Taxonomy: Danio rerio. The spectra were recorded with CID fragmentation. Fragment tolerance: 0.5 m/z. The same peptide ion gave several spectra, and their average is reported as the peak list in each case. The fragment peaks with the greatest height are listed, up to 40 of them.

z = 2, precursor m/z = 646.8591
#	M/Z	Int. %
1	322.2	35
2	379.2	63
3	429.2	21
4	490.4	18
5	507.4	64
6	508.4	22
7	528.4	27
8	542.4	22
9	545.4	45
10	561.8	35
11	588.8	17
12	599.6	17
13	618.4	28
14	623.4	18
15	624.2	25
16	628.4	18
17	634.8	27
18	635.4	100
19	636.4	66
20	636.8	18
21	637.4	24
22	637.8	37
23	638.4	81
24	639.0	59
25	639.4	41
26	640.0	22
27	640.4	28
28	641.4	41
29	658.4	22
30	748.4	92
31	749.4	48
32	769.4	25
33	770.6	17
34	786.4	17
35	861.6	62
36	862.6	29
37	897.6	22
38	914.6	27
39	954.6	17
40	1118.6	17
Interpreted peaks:
y2	322.2
y3	379.2
y4	507.4
y5	635.4
y6	748.4
y7	861.6
y9^2	561.8
b5	545.4
b6	658.4
b7	786.4
b8	914.6
b10	1118.6
y4-NH3	490.4
y5-NH3	618.4
b5-NH3	528.4
b7-NH3	769.4
b8-NH3	897.6
b9-NH3	954.6
p-H2O^2	637.8
y4 13C	508.4
y6 13C	749.4
y7 13C	862.6
Suggested sequence: VANFLLQQGFR
P(correct): 0.99
Mods: none; Formula: C60H93N17O15; Theoretical neutral mass: 1291.7037 Da; Matched intensity: 60%; Bond coverage: 8 of 10; Order not fixed by the main ion series: V1-A2, N3-F4